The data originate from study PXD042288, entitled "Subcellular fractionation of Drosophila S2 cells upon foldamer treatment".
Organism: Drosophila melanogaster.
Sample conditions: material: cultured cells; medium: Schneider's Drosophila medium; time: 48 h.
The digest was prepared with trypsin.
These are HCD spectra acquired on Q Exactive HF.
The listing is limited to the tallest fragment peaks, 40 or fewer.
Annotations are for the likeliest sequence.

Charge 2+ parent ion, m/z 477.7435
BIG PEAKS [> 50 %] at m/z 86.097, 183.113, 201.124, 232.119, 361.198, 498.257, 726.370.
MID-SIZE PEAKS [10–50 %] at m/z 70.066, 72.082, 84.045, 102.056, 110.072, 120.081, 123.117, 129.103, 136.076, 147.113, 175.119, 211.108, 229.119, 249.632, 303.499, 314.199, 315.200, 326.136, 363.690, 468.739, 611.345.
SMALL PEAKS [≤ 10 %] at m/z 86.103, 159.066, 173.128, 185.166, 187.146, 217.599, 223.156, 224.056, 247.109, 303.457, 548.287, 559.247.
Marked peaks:
72.082 imm(V)
84.045 imm(E-H2O)
86.097 imm(L/I)
102.056 a1
110.072 imm(H)
175.119 y1
201.124 a2
211.108 b2-H2O
229.119 b2
326.136 b3-H2O
361.198 y2
363.690 y5^2+
468.739 parent-H2O^2+
498.257 y3
611.345 y4
726.370 y5
Peptide: EVDLHWR - 99%
Modified residues: none | Molecular formula: C43H63N13O12 | Share of listed intensity explained: 64% | Backbone bonds with an ion: 5 of 6 | Observed mass: 953.472 Da | Order taken from the database: E1-V2